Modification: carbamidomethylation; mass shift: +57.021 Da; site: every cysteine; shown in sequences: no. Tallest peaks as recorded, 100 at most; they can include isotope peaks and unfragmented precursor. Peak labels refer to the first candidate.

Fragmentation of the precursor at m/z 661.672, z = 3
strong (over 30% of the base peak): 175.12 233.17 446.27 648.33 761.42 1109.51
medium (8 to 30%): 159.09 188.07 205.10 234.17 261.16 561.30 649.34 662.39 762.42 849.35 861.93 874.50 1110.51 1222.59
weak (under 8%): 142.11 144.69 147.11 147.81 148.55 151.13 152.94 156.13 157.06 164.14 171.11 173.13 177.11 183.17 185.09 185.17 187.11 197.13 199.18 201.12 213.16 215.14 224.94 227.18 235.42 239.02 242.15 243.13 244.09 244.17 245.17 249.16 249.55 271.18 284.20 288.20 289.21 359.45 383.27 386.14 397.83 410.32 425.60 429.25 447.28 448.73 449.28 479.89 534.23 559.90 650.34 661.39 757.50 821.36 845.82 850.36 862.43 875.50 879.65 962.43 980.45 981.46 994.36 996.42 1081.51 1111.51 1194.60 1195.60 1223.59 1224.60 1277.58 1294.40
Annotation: {"233.17": "a2", "648.33": "y6", "446.27": "y4", "761.42": "y7", "1109.51": "b8", "175.12": "y1", "1110.51": "b8 M+1", "649.34": "y6 M+1", "261.16": "b2", "1222.59": "b9", "561.30": "y5", "762.42": "y7 M+1", "874.50": "y8", "234.17": "a2 M+1", "861.93": "y14++", "159.09": "imm. W", "447.28": "y4 M+1", "1111.51": "b8 M+2", "1194.60": "a9", "1081.51": "a8", "201.12": "internal LS", "288.20": "y2", "215.14": "internal TL", "199.18": "internal LL-CO", "1223.59": "b9 M+1", "1224.60": "b9 M+2", "429.25": "y4-NH3", "173.13": "internal LS-CO", "862.43": "y14++ M+1", "534.23": "internal FDRD", "197.13": "internal TL-H2O", "650.34": "y6 M+2", "1195.60": "a9 M+1", "875.50": "y8 M+1", "227.18": "internal LL", "243.13": "internal EL", "271.18": "y2-NH3"}
Candidate: FIFDRDWELLSDGTLR (confidence 99%)
Calculated mass: 1981.9898 Da
Intensity explained: 72%
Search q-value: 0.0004
Neutral mass: 1981.994 Da
Order not fixed by the main ion series: F1-I2, F3-E8, G13-T14

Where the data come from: enzyme=trypsin. The instrument in this experiment was Q Exactive.